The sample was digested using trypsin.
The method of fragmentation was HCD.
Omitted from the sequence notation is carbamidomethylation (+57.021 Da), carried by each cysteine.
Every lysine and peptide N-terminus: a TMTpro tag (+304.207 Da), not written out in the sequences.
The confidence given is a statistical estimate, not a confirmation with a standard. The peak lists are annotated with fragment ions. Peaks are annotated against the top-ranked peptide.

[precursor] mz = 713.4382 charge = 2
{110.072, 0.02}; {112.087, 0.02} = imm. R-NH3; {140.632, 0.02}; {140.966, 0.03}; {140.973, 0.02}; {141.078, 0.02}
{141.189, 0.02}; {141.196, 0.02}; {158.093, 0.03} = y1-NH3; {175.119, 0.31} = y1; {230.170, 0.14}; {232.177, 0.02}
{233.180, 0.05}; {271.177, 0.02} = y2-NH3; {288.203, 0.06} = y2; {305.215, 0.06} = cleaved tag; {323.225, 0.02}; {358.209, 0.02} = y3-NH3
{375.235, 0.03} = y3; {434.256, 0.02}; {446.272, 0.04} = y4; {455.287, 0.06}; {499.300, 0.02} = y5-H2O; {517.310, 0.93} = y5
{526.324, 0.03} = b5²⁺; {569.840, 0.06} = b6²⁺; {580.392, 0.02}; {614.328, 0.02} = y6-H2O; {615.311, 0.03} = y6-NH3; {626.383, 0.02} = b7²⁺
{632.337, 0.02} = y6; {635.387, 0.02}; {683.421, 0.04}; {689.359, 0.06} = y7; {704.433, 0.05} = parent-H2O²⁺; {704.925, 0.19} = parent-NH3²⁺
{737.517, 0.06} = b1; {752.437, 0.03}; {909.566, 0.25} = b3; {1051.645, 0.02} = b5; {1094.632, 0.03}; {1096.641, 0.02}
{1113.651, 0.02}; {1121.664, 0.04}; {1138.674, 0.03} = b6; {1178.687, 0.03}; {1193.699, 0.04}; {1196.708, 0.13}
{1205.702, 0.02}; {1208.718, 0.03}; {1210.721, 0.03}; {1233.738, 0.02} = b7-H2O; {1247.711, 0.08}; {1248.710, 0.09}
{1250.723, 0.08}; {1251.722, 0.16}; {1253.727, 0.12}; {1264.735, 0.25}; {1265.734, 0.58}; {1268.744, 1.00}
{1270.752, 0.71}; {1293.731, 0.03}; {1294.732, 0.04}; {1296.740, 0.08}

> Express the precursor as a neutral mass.
1424.862 Da, which is the difference m/z − 1.00728 multiplied by 2.

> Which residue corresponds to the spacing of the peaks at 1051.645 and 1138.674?
A difference of 87.029 is observed; it matches serine (S), residue mass 87.032.

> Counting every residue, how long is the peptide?
8 residues in total.

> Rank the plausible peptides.
KGDAASLR - very high, 99%

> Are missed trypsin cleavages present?
Missed cleavages: 1; C-terminal to K1.